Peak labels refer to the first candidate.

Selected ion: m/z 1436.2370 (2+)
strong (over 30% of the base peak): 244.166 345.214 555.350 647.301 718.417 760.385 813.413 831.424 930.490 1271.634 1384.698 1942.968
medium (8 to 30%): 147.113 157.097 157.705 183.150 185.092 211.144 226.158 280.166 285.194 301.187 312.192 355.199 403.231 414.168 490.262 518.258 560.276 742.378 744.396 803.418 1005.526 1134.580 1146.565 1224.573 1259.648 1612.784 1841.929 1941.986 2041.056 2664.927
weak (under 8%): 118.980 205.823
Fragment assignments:
  147.113 y1+
  157.097 a2+
  183.150 int(PL-CO)
  185.092 b2+
  211.144 int(PL)
  244.166 y2+
  280.166 b3-H2O+
  312.192 int(PIT)
  345.214 y3+
  355.199 b4+
  490.262 a5+
  518.258 b5+
  555.350 y5+
  560.276 int(PLGYE)
  647.301 b6+
  718.417 y6+
  742.378 b7-H2O+
  760.385 b7+
  813.413 b8-H2O+
  831.424 b8+
  930.490 b9+
  1005.526 y9+
  1134.580 y10+
  1146.565 b11+
  1259.648 b12+
  1271.634 y11+
  1384.698 y12+
  1941.986 y17+
  2041.056 y18+
Assignment: SPLGYELAVTDIEVIHEATDYPITPK - high
Modifications: none
Molecular formula: C131H203N29O43
Monoisotopic mass: 2870.4590 Da
Mass error: +0.2 ppm
Explained intensity: 81%
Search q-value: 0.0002
Protein: Asparagine--tRNA ligase (asnS, P39772)
Position in protein: 81-106
Species: Bacillus subtilis
Stretches of unproven order: S1-P2, L3-G4, T10-D11, E13-V14, A18-D20, P22-I23

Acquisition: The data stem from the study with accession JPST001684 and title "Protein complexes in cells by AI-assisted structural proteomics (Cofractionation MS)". This sample is of Bacillus subtilis subsp. subtilis str. 168 origin. Sample conditions: strain: 168. Proteins were digested with trypsin. Instrument: Q Exactive.